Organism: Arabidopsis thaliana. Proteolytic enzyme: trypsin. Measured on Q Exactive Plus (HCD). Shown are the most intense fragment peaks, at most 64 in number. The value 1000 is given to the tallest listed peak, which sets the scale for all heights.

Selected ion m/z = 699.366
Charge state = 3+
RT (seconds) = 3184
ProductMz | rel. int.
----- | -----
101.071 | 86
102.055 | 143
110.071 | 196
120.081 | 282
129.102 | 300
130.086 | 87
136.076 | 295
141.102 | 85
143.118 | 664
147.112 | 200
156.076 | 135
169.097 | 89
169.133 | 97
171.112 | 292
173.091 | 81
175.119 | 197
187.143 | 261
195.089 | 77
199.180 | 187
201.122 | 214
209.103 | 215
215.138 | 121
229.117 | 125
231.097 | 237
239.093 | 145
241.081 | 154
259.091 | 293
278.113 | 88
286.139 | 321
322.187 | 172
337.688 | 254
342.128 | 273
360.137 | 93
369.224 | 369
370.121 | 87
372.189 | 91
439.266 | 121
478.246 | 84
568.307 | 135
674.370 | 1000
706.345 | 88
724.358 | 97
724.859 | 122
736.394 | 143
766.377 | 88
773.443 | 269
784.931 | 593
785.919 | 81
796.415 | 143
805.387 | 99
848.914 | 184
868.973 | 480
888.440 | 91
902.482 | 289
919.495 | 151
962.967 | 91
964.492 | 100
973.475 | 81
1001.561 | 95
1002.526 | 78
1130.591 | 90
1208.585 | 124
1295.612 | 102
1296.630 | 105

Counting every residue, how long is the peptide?
Length: 18 residues.

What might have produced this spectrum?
{"EETPAPVK[+114.0429]EVEVPVTTEK": 0.99}

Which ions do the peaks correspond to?
m/z 102.055: a1
m/z 129.102: y1-H2O
m/z 130.086: y1-NH3
m/z 141.102: int PA-CO
m/z 147.112: y1
m/z 169.097: int PA
m/z 201.122: int VT
m/z 229.117: int EV
m/z 231.097: a2
m/z 241.081: b2-H2O
m/z 259.091: b2
m/z 337.688: y6(2+)
m/z 342.128: b3-H2O
m/z 360.137: b3
m/z 372.189: int K[+114.0429]E
m/z 439.266: int PVK[+114.0429]
m/z 478.246: y4
m/z 568.307: int PVK[+114.0429]E
m/z 674.370: y6
m/z 706.345: b7-H2O
m/z 724.358: b7
m/z 736.394: y12(2+)
m/z 773.443: y7
m/z 784.931: y13(2+)
m/z 796.415: int PVK[+114.0429]EVE
m/z 868.973: y15(2+)
m/z 902.482: y8
m/z 919.495: y16(2+)
m/z 1001.561: y9
m/z 1130.591: y10

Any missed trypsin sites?
There are none.

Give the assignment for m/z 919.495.
Identity of m/z 919.495: y16(2+) - the last 16 residues (TPAPVKEVEVPVTTEK), charge 2+.

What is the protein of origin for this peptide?
Patellin-2 (PATL2, Q56ZI2), residues 18 to 35; it is shared, with other genes numbering 4.